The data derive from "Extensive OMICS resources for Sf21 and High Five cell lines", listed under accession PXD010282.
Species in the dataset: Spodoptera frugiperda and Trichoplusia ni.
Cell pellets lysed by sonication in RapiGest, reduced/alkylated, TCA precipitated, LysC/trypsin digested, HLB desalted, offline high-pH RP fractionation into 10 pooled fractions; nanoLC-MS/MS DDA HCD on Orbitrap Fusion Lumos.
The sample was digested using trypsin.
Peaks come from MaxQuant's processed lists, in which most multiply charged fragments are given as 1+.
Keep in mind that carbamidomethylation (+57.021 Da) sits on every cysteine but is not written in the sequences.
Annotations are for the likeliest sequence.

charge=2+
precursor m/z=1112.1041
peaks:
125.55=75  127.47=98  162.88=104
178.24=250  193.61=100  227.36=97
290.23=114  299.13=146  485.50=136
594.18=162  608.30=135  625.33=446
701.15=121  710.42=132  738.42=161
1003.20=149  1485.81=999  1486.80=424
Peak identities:
299.13 int PNS
608.30 b6-NH3
625.33 b6
710.42 a7
738.42 b7
1485.81 y15
Top hit: IPNSVNIPLGSVSPALGLMTDK (prob. 60%) / none of these (prob. 40%)